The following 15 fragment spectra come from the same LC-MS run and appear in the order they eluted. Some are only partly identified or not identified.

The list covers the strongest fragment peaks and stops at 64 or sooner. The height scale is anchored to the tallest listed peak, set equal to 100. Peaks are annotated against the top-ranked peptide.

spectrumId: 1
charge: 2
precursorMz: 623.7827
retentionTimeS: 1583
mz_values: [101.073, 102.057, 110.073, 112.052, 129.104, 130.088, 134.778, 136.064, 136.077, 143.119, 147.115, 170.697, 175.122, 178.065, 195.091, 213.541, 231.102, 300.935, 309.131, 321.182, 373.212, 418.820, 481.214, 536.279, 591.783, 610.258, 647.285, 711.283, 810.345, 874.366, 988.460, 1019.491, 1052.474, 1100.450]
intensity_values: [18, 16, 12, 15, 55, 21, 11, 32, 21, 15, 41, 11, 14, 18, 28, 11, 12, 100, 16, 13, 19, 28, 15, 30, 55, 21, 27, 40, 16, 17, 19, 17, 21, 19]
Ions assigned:
147.12: y1 +K
373.21: y3 +PE
536.28: y4 +Y
711.28: b5
1100.45: b8 +YPE
129.10: y1-H2O
130.09: y1-NH3
647.29: b5-CH4SO
591.78: precursor-CH4SO²⁺
102.06: imm E
136.08: imm Y
Putative peptide: RYEM(+15.99)DYPEK - 90%
Mods: oxidation on M4 | Molecular formula: C54H79N13O19S | Observed mass: 1245.551 Da | Order not fixed by the main ion series: R1-D5, P7-E8

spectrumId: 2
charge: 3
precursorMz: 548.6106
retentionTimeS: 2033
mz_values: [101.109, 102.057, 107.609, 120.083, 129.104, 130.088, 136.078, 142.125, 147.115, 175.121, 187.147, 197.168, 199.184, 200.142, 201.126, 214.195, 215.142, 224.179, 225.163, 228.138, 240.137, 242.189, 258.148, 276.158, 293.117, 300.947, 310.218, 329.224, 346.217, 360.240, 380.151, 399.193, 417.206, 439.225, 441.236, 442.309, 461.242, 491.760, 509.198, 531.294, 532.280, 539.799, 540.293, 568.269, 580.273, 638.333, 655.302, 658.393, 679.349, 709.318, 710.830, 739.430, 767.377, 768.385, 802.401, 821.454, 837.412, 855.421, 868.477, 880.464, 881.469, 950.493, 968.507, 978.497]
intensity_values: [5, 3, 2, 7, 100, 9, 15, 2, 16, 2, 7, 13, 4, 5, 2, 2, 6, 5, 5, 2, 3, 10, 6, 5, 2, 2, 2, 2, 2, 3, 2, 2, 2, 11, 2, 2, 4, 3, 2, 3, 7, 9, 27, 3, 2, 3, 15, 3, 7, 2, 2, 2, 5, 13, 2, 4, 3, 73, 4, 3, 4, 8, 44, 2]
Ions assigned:
147.12: y1 +K
346.22: y3 +AQ
461.24: y4 +D
532.28: y5 +A
679.35: y6 +F
215.14: b2 +IT
802.40: b7
129.10: y1-H2O
130.09: y1-NH3
258.15: y2-NH3
187.15: a2
101.11: imm K
102.06: imm E
120.08: imm F
136.08: imm Y
Putative peptide: ITNKDETYFADAQK - 90%
Mods: none | Molecular formula: C72H110N18O26 | Observed mass: 1642.810 Da | Order not fixed by the main ion series: I1-T2, N3-T7, A12-Q13
Probably mixed in: KLSISEYEK (2+), giving b2 242.19, y2 276.16, b3 329.22, y3 439.23, b4 442.31, y4 568.27, y5 655.30, y6 768.39, b7 821.45, y7 855.42, b8 950.49, y8 968.51

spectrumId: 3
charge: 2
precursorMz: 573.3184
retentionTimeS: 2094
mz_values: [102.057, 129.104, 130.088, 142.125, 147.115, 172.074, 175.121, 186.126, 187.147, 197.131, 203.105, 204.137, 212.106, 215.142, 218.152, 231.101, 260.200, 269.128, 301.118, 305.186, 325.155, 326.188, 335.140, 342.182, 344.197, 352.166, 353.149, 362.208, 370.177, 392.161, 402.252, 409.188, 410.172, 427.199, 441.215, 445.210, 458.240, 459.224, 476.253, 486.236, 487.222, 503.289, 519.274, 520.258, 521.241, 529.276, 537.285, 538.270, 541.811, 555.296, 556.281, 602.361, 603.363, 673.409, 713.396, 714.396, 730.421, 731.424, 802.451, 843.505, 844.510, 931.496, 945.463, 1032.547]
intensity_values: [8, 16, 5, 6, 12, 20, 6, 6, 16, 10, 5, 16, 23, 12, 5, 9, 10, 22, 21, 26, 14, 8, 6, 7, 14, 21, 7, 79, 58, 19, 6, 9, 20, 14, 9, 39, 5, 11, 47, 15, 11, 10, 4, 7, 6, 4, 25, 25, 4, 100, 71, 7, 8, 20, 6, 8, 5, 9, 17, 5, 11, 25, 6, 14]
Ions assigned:
175.12: y1 +R
402.25: y3 +QV
673.41: y6 +TGI
802.45: y7 +E
931.50: y8 +E
1032.55: y9 +T
215.14: b2 +IT
197.13: b2-H2O
187.15: a2
102.06: imm E
Putative peptide: ITEETGIQVR - 90%
Mods: none | Molecular formula: C48H84N14O18 | Observed mass: 1144.622 Da | Order not fixed by the main ion series: T5-I7, Q8-V9
Probably mixed in: NGEIQVGEVAK (2+), giving y1 147.12, b2 172.07, y2 218.15, b3 301.12, y5 503.29, y6 602.36, y7 730.42, y8 843.51

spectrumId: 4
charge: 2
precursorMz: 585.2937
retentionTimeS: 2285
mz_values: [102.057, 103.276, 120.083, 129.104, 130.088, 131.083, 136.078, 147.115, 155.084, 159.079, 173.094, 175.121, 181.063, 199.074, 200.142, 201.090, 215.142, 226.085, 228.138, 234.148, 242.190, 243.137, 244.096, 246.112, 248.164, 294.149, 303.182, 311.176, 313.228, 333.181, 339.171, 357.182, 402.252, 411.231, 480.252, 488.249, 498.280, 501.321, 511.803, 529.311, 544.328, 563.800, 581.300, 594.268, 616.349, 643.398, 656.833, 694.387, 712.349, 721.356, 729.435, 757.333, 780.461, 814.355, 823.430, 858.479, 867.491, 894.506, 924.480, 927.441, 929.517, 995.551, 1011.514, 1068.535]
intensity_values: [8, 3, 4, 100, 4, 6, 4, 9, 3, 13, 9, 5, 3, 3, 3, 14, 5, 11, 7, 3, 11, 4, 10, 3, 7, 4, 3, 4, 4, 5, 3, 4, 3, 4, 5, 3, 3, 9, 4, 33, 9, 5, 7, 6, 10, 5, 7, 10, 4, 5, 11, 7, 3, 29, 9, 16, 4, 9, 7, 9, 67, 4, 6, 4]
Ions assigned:
147.12: y1 +K
333.18: y3 +GE
480.25: y4 +F
581.30: y5 +T
694.39: y6 +L
823.43: y7 +E
924.48: y8 +T
1011.51: y9 +S
1068.54: y10 +G
159.08: b2 +TG
246.11: b3 +S
129.10: y1-H2O
130.09: y1-NH3
131.08: a2
102.06: imm E
120.08: imm F
Putative peptide: TGSTELTFGEK - 99%
Mods: none | Molecular formula: C50H80N12O20 | Observed mass: 1168.573 Da | Order not fixed by the main ion series: G9-E10

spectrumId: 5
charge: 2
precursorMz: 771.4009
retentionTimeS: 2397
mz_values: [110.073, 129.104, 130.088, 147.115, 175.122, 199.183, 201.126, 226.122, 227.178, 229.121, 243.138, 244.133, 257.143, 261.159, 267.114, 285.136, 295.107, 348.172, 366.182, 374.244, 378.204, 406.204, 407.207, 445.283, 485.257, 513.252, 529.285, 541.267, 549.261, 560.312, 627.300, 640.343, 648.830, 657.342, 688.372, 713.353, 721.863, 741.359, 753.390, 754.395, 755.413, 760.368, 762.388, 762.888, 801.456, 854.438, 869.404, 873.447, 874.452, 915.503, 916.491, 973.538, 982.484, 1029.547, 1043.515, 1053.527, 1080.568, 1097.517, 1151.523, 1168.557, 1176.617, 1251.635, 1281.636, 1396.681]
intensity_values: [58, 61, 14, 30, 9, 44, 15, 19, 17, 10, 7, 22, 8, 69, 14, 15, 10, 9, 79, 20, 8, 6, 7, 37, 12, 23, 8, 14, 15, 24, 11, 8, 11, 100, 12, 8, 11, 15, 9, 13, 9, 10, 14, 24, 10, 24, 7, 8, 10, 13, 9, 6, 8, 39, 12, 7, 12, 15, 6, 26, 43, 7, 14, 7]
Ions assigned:
147.12: y1 +K
261.16: y2 +N
374.24: y3 +L
445.28: y4 +A
560.31: y5 +D
688.37: y6 +Q
801.46: y7 +L
915.50: y8 +N
1029.55: y9 +N
1176.62: y10 +F
657.34: y11²⁺ +H
721.86: y12²⁺ +E
229.12: b2 +VE
366.18: b3 +H
513.25: b4 +F
627.30: b5 +N
982.48: b8 +NLQ
1097.52: b9 +D
549.26: b9²⁺
1168.56: b10 +A
1281.64: b11 +L
129.10: y1-H2O
130.09: y1-NH3
244.13: y2-NH3
648.83: y11-NH3²⁺
713.35: y12-NH3²⁺
348.17: b3-H2O
1151.52: b10-NH3
201.13: a2
485.26: a4
762.39: precursor-H2O²⁺
762.89: precursor-NH3²⁺
257.14: int HF-CO
267.11: int EH
285.14: int HF
110.07: imm H
Putative peptide: VEHFNNLQDALNK - 99%
Mods: none | Molecular formula: C67H104N20O22 | Observed mass: 1540.787 Da | Order not fixed by the main ion series: none

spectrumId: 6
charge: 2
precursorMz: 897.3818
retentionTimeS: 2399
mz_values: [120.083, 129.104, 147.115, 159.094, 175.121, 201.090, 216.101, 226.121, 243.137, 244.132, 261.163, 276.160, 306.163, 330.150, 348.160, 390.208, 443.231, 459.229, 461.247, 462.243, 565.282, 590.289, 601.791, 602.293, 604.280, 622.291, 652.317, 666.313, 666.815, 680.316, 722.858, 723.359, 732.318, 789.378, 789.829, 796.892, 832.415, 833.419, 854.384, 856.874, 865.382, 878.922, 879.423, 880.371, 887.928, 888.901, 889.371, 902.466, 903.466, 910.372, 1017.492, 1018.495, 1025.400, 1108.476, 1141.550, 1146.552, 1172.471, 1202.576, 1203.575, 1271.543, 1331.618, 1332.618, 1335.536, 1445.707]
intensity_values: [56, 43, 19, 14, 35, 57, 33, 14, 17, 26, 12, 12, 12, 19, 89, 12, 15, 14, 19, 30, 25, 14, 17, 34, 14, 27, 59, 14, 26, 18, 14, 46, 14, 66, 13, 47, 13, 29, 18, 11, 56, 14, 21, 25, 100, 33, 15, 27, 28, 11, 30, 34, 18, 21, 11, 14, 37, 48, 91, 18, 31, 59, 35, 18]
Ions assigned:
147.12: y1 +K
276.16: y2 +E
462.24: y3 +W
680.32: y5 +AM(+15.99)
910.37: y7 +DD
1025.40: y8 +D
1172.47: y9 +F
1335.54: y10 +Y
732.32: y11²⁺ +K
789.83: y12²⁺ +D
216.10: b2 +NT
459.23: b4 +DK
622.29: b5 +Y
129.10: y1-H2O
1108.48: y9-CH4SO
1271.54: y10-CH4SO
604.28: b5-H2O
865.38: precursor-CH4SO²⁺
120.08: imm F
159.09: imm W
Putative peptide: NTDKYFDDDAM(+15.99)WEK - 99%
Mods: oxidation on M11 | Molecular formula: C78H108N18O29S | Observed mass: 1792.749 Da | Order not fixed by the main ion series: N1-T2, A10-M11
Probably mixed in: EAFLEGQDIHSSTAMR (2+), giving y1 175.12, b2 201.09, y2 306.16, b3 348.16, b4 461.25, y5 565.28, b5 590.29, y6 652.32, y7 789.38, y8 902.47, y9 1017.49, y11 1202.58, y12 1331.62

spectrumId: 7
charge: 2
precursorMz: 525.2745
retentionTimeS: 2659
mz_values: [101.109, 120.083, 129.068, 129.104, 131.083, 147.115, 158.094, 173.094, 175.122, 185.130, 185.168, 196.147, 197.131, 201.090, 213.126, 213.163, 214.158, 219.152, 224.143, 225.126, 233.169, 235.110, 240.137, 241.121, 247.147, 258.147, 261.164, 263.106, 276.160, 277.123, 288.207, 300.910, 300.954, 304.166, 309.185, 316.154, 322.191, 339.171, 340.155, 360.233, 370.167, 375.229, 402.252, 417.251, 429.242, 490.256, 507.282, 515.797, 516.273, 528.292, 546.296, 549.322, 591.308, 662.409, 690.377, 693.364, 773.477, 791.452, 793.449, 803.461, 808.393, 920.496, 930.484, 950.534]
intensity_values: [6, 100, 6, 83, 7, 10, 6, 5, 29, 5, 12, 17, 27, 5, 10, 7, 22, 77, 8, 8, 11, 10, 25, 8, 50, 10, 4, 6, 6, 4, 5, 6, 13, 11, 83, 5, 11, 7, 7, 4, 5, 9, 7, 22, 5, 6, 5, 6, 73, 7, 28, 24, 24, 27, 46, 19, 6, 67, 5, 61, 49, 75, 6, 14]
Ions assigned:
175.12: y1 +R
304.17: y2 +E
417.25: y3 +I
546.30: y4 +E
693.36: y5 +F
808.39: y6 +D
158.09: y1-NH3
224.14: b2-H2O
225.13: b2-NH3
339.17: b3-H2O
340.16: b3-NH3
214.16: a2
516.27: precursor-H2O²⁺
120.08: imm F
Putative peptide: QIDFEIER - 99%
Mods: none | Molecular formula: C46H72N12O16 | Observed mass: 1048.534 Da | Order not fixed by the main ion series: Q1-I2
Probably mixed in: VFIVTDVEK (2+), giving y1 147.12, b2 247.15, y2 276.16, b3 360.23, y3 375.23, y4 490.26, y5 591.31, y6 690.38, y7 803.46, y8 950.53

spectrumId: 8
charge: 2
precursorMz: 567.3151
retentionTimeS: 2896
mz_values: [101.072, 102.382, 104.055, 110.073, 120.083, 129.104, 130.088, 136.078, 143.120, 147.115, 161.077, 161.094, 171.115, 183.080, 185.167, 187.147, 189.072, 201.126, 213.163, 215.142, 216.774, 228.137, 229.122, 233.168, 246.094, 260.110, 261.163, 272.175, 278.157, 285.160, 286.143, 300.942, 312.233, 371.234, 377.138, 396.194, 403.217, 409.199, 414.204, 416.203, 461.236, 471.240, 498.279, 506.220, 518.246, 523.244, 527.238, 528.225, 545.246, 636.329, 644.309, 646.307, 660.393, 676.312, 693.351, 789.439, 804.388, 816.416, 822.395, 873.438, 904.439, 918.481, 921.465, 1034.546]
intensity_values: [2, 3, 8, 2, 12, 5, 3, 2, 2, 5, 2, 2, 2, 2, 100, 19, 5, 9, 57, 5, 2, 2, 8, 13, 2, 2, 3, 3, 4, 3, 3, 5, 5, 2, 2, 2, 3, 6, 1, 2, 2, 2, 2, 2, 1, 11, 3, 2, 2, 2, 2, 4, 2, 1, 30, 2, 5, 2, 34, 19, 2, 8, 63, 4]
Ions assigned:
147.12: y1 +K
278.16: y2 +M
409.20: y3 +M
523.24: y4 +N
636.33: y5 +I
693.35: y6 +G
822.40: y7 +E
921.47: y8 +V
461.24: y8²⁺
1034.55: y9 +I
213.16: b2 +VI
312.23: b3 +V
129.10: y1-H2O
130.09: y1-NH3
506.22: y4-NH3
804.39: y7-H2O
904.44: y8-NH3
185.17: a2
143.12: int GI-CO
171.12: int GI
201.13: int VE-CO
228.14: int IN
229.12: int VE
246.09: int NM
285.16: int GIN
286.14: int VEG
377.14: int NMM
414.20: int EGIN
416.20: int GINM
104.06: imm M
Putative peptide: VIVEGINMMK - 99%
Mods: none | Molecular formula: C49H88N12O14S2 | Observed mass: 1132.616 Da | Order not fixed by the main ion series: none
Probably mixed in: FLGGIQDMPR (2+), giving b2 261.16, y2 272.18, y3 403.22, y4 518.25, y5 646.31, y7 816.42, y8 873.44

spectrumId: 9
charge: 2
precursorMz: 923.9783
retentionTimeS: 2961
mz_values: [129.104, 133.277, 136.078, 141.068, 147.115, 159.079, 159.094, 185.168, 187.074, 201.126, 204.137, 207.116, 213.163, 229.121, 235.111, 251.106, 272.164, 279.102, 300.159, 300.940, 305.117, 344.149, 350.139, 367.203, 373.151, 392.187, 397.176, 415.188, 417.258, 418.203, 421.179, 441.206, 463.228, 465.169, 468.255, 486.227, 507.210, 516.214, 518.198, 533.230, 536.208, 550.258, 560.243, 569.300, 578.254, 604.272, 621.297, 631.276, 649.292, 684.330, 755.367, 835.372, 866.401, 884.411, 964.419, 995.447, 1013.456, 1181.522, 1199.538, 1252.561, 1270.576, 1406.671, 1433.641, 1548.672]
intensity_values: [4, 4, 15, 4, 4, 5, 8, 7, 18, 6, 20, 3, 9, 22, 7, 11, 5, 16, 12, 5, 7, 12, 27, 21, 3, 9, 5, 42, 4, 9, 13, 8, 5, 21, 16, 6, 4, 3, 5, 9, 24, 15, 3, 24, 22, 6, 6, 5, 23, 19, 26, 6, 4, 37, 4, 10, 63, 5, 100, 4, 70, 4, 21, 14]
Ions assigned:
1406.67: y12
213.16: b2 +VI
185.17: a2
Putative peptide: VIVESSQEMEQAVLER - 60%
Observed mass: 1845.942 Da

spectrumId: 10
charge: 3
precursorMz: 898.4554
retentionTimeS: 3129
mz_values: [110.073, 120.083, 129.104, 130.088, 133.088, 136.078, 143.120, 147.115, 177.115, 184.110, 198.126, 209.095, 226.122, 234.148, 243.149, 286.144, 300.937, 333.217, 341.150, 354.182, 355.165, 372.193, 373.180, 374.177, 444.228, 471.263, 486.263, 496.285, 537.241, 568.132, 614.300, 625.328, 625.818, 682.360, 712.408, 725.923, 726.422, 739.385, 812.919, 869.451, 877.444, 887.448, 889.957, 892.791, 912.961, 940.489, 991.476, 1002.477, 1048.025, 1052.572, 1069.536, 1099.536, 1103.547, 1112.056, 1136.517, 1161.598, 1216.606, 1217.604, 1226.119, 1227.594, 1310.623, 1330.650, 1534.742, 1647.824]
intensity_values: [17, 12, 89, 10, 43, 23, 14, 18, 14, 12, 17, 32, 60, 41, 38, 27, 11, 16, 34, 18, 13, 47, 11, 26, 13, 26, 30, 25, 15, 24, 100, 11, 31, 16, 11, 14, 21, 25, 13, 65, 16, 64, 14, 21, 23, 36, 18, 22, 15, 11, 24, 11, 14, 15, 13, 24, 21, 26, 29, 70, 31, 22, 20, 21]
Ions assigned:
147.12: y1 +K
234.15: y2 +S
333.22: y3 +V
496.29: y4 +Y
625.33: y5 +E
869.45: y7 +PF
940.49: y8 +A
1069.54: y9 +E
1216.61: y10 +F
1330.65: y11 +N
991.48: y17²⁺
1048.03: y18²⁺ +I
1112.06: y19²⁺ +Q
1161.60: y20²⁺ +V
1226.12: y21²⁺ +E
243.15: b2 +NK
372.19: b3 +E
471.26: b4 +V
712.41: b6 +QI
625.82: b11²⁺
682.36: b12²⁺ +L
739.39: b13²⁺ +N
812.92: b14²⁺ +F
877.44: b15²⁺ +E
912.96: b16²⁺ +A
1099.54: b19²⁺ +PFE
129.10: y1-H2O
130.09: y1-NH3
1103.55: y19-NH3²⁺
1217.60: y21-NH3²⁺
226.12: b2-NH3
354.18: b3-H2O
355.17: b3-NH3
374.18: int PFE
537.24: int PFEY
110.07: imm H
120.08: imm F
136.08: imm Y
Putative peptide: NKEVQINATHDLNFEAPFEYVSK - 99%
Mods: none | Molecular formula: C121H181N31O39 | Observed mass: 2692.344 Da | Order not fixed by the main ion series: N1-K2, N7-D11, P17-F18

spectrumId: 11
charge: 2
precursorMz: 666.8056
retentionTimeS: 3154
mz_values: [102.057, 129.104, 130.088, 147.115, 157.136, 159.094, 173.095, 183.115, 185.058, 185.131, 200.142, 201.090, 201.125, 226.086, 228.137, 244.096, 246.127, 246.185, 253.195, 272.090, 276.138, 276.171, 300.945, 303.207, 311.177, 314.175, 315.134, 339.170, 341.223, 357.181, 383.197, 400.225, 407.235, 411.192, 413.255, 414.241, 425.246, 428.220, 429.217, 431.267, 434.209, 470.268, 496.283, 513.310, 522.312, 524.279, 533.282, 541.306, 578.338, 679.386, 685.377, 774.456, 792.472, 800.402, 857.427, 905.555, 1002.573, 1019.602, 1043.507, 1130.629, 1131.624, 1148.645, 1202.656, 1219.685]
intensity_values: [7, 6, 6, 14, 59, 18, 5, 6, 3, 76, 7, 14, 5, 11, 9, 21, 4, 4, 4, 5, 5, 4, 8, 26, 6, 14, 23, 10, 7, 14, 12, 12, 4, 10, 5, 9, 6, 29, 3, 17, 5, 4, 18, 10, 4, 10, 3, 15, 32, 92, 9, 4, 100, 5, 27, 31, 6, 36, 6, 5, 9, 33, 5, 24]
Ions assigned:
276.17: y2 +TR
522.31: y4 +FV
685.38: y5 +Y
800.40: y6 +D
857.43: y7 +G
429.22: y7²⁺
1043.51: y8 +W
185.06: b2-H2O
272.09: b3-H2O
159.09: imm W
Putative peptide: DSSWGDYFVTR - 90%
Mods: none | Molecular formula: C60H81N15O20 | Observed mass: 1331.597 Da | Order not fixed by the main ion series: D1-S3, F8-V9, T10-R11
Probably mixed in: IAENLLTFQGVK (2+), giving y1 147.12, b2 185.13, y2 246.19, y3 303.21, b3 314.18, b4 428.22, y4 431.27, b5 541.31, y5 578.34, y6 679.39, y7 792.47, y8 905.56, y9 1019.60, y10 1148.65, y11 1219.69

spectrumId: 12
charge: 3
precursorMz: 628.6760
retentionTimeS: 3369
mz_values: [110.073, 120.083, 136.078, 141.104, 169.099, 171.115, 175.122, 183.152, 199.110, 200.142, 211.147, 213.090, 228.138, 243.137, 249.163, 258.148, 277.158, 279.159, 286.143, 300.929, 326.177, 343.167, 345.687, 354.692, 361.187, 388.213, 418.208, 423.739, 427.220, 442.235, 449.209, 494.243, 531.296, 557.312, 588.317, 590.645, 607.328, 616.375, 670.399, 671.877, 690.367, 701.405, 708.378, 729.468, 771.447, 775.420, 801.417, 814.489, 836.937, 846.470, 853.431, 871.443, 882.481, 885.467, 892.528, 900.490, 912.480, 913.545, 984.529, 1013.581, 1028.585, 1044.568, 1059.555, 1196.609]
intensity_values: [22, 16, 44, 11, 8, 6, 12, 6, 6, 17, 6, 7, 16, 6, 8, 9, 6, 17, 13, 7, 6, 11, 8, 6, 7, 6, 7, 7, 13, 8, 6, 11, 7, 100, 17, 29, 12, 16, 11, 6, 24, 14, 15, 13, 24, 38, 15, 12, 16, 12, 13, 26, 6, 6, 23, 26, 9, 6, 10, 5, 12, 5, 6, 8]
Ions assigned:
175.12: y1 +R
361.19: y3 +GE
557.31: y5 +PV
279.16: y5²⁺
670.40: y6 +L
771.45: y7 +T
900.49: y8 +E
1013.58: y9 +I
494.24: b4
607.33: b5 +L
708.38: b6 +T
354.69: b6²⁺
871.44: b7 +Y
984.53: b8 +I
882.48: y8-H2O
442.24: y8-NH3²⁺
690.37: b6-H2O
345.69: b6-H2O²⁺
853.43: b7-H2O
427.22: b7-H2O²⁺
1196.61: b10-H2O
183.15: int LP-CO
211.15: int LP
243.14: int IE
249.16: int YI-CO
277.16: int YI
286.14: int VGE
110.07: imm H
136.08: imm Y
Putative peptide: HDQILTYIETLPVGER - 99%
Mods: none | Molecular formula: C84H134N22O27 | Observed mass: 1883.006 Da | Order not fixed by the main ion series: H1-I4, P12-V13, G14-E15
Probably mixed in: NLDVILGLENR (2+), giving b2 228.14, b3 343.17, y3 418.21, y4 531.30, y5 588.32, y6 701.41, y7 814.49, y9 1028.59

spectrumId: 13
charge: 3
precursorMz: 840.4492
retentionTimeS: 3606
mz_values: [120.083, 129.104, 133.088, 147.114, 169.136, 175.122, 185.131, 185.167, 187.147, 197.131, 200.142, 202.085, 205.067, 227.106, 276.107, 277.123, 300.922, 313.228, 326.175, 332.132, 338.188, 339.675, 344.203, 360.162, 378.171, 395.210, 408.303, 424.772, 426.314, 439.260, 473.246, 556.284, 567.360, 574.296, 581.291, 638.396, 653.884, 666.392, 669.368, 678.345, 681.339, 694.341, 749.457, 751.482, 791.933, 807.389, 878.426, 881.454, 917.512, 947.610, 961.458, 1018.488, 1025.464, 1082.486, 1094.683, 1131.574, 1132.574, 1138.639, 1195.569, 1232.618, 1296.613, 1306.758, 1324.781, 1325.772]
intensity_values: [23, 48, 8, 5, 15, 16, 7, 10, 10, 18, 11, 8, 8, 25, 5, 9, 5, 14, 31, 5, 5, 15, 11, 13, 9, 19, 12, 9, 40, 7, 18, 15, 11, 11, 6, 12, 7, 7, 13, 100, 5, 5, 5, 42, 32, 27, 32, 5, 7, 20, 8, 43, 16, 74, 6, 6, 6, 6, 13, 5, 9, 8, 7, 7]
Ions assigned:
175.12: y1 +R
338.19: y2 +Y
395.21: y3 +G
581.29: y4 +W
678.35: y5 +P
339.68: y5²⁺
807.39: y6 +E
878.43: y7 +A
1025.46: y8 +M(+15.99)
1082.49: y9 +G
1195.57: y10 +I
1296.61: y11 +T
185.13: b2 +IA
313.23: b3 +K
426.31: b4 +L
751.48: b7 +PEV
424.77: b8²⁺ +P
947.61: b9 +V
1094.68: b10 +F
1324.78: b12 +ET
1018.49: y9-CH4SO
1131.57: y10-CH4SO
1232.62: y11-CH4SO
408.30: b4-H2O
1306.76: b12-H2O
653.88: b12-H2O²⁺
169.14: int VP-CO
197.13: int VP
200.14: int AK
205.07: int GM(+15.99)
227.11: int PE
276.11: int GM(+15.99)A
277.12: int FE
326.18: int PEV
344.20: int PVF
360.16: int FET-H2O
378.17: int FET
439.26: int LPEV
473.25: int PVFE
574.30: int PVFET
669.37: int PEVPVF
120.08: imm F
1132.57: y10-CH4SO 13C
1325.77: b12 13C
Putative peptide: IAKLPEVPVFETIGM(+15.99)AEPWGYR - 99%
Mods: oxidation on M15 | Molecular formula: C118H179N27O32S | Observed mass: 2518.326 Da | Order not fixed by the main ion series: I1-A2, P5-V7

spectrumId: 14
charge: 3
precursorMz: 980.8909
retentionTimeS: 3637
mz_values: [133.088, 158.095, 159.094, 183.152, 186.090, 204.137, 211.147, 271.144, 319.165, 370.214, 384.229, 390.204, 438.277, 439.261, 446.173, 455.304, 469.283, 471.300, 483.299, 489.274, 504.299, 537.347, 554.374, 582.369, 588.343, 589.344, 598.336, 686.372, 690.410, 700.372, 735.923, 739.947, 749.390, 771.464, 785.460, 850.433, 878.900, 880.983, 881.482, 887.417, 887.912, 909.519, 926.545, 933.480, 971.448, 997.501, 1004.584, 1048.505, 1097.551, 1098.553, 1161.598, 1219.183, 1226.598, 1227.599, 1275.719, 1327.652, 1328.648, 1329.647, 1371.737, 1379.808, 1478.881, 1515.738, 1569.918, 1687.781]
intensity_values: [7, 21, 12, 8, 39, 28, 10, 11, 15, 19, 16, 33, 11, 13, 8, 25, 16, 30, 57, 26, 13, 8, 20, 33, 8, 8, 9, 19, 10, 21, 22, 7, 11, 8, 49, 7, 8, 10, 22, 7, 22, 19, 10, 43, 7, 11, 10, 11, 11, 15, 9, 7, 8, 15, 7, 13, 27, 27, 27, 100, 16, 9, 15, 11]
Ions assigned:
749.39: y6
933.48: y8 +PS
1048.51: y9 +D
1161.60: y10 +L
1371.74: y12 +PI
686.37: y12²⁺
1219.18: y21²⁺
1275.72: y22²⁺ +L
504.30: b5
735.92: b13²⁺
1569.92: b14 +V
785.46: b14²⁺
1004.58: b18²⁺
439.26: int EPLV
Putative peptide: GPVHLNFPLREPLVPILDPSPFTQEK - 90%
Mods: none | Molecular formula: C138H214N34O37 | Observed mass: 2939.651 Da | Order not fixed by the main ion series: G1-H4, N6-L13, P15-I16, P19-S20, P21-K26
Probably mixed in: VLGGGVVPGSLVLIGGDPGIGK (2+), giving y2 204.14, b5 384.23, y5 471.30, b6 483.30, b7 582.37, y8 700.37, y10 926.55, y15 1379.81, y16 1478.88

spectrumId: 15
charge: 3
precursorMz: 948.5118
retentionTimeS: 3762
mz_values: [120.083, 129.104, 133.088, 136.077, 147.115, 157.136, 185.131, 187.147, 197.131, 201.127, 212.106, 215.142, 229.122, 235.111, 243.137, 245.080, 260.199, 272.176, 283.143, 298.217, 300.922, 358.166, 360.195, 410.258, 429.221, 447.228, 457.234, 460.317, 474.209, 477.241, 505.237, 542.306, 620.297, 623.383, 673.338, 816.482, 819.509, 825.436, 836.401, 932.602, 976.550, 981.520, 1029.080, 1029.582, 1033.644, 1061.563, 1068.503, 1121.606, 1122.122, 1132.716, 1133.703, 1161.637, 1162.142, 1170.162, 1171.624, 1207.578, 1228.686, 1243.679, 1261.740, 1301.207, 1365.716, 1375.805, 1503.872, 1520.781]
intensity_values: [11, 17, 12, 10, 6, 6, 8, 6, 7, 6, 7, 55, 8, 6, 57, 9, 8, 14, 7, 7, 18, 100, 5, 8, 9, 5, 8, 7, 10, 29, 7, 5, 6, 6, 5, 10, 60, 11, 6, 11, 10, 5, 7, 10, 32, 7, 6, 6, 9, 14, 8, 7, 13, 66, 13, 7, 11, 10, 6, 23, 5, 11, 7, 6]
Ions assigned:
147.12: y1 +K
260.20: y2 +L
187.15: y3²⁺ +I
460.32: y4 +S
623.38: y5 +Y
819.51: y7 +PV
410.26: y7²⁺
932.60: y8 +L
1033.64: y9 +T
1132.72: y10 +V
1261.74: y11 +E
1375.81: y12 +N
1503.87: y13 +K
1029.08: y17²⁺
1121.61: y19²⁺ +NA
1170.16: y20²⁺ +P
1243.68: y21²⁺ +F
1301.21: y22²⁺ +D
1365.72: y23²⁺ +E
243.14: b2 +IE
358.17: b3 +D
505.24: b4 +F
129.10: y1-H2O
1161.64: y20-NH3²⁺
215.14: a2
477.24: a4
197.13: int PV
201.13: int VT
212.11: int PN
229.12: int EV
235.11: int AY
245.08: int ED
283.14: int PNA
360.20: int PVY
447.23: int PVYS
673.34: int PNAYNL
120.08: imm F
136.08: imm Y
1029.58: y17²⁺ 13C
1162.14: y20-NH3²⁺ 13C
Putative peptide: IEDFPNAYNLYKNEVTLPVYSILK - 99%
Mods: none | Molecular formula: C134H203N29O39 | Observed mass: 2842.514 Da | Order not fixed by the main ion series: N6-A7, Y8-Y11, P18-V19

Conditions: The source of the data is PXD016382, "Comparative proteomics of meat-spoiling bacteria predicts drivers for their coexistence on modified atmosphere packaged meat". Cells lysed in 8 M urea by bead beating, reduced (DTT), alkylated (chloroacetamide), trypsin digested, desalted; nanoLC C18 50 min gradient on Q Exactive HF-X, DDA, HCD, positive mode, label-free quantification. Experimental condition: material: bacterial cells; medium: meat simulation medium; time: exponential growth phase. Proteins were proteolysed with trypsin. Instrument used: Q Exactive HF-X. Fragmentation used: HCD.